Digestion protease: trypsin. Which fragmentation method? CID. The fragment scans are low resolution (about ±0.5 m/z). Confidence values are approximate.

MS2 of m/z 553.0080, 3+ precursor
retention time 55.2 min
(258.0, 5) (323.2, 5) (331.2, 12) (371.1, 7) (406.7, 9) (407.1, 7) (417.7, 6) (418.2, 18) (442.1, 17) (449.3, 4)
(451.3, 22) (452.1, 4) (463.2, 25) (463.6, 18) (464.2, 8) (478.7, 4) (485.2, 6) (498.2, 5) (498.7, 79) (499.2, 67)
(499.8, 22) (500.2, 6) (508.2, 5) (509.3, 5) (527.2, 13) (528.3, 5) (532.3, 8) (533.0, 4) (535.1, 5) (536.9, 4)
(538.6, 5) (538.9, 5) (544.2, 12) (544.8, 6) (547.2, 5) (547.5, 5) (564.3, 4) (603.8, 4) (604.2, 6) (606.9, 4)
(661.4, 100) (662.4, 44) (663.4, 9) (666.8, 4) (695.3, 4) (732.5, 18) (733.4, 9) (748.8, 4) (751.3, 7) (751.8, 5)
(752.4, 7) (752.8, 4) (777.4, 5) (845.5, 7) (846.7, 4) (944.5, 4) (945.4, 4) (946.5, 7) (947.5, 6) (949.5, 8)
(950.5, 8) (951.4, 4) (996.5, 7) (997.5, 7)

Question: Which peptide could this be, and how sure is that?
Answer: [TMTpro]-LHPC[Carbamidomethyl]LAPIK[TMTpro] [0.99]

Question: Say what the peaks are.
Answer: 451.3 -> y(1), 564.3 -> y(2), 661.4 -> y(3), 331.2 -> y(3)²⁺, 732.5 -> y(4), 845.5 -> y(5), 418.2 -> b(1), 406.7 -> b(4)²⁺, 463.2 -> b(5)²⁺, 996.5 -> b(6), 498.7 -> b(6)²⁺, 603.8 -> b(8)²⁺, 527.2 -> a(2), 662.4 -> y(3) iso1, 733.4 -> y(4) iso1, 846.7 -> y(5) iso1

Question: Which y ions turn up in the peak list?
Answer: y1, y2, y3, y4 and y5.

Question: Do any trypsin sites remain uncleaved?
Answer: None present.

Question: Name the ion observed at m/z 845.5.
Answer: The m/z 845.5 peak is y(5), meaning the last 5 residues (LAPIK), charge 1+.